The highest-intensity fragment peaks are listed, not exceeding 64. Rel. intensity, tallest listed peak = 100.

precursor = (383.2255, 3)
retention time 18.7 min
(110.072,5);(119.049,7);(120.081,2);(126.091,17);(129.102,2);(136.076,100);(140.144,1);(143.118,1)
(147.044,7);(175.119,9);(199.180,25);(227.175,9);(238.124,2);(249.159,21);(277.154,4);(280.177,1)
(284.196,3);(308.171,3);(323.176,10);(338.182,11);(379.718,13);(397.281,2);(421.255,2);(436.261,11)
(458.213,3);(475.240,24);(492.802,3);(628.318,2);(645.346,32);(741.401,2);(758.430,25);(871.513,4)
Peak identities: {"110.072": "H immonium", "126.091": "K(ac)-NH3 immonium", "136.076": "Y immonium", "143.118": "K(ac) immonium", "175.119": "y1", "199.180": "internal LL-CO", "227.175": "internal LL", "238.124": "y3++", "249.159": "a2", "277.154": "b2", "280.177": "internal K(+42.01)H-CO", "284.196": "internal LK(+42.01)", "308.171": "internal K(+42.01)H", "323.176": "y4++", "338.182": "y2", "379.718": "y5++", "397.281": "internal LLK(+42.01)", "421.255": "internal LK(+42.01)H", "436.261": "y6++", "458.213": "y3-NH3", "475.240": "y3", "492.802": "y7++", "628.318": "y4-NH3", "645.346": "y4", "741.401": "y5-NH3", "758.430": "y5", "871.513": "y6"}
Proposed peptide: YLLLK(+42.01)HYR (99%)
Modifications: acetylation on K5
Formula: C56H86N14O12
Monoisotopic mass: 1146.6550 Da
Mass error: -0.3 ppm
Bonds covered: 7 of 7
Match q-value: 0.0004
From protein: YCII-related domain-containing protein (SCO4453, Q9KZX3)
Protein's organism: Streptomyces coelicolor
Measured neutral mass: 1146.655 Da
Residues whose order the peaks leave open: none

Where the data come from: Organism of origin: Streptomyces coelicolor. Mycelium from TSB with 50 mM glucose was lysed in urea buffer with deacetylase inhibitors, TCA-precipitated and trypsin-digested. Acetyl- or succinyl-lysine peptides were enriched with antibody beads and run by nanoLC-MS/MS, data-dependent top 20, on a Q Exactive Orbitrap. Recorded for this sample: strain: M145; material: mycelium cells; medium: TSB with 50 mM glucose; time: log phase, 2 days. The proteins underwent trypsin digestion. Precursors were fragmented using HCD; instrument: Q Exactive HF-X.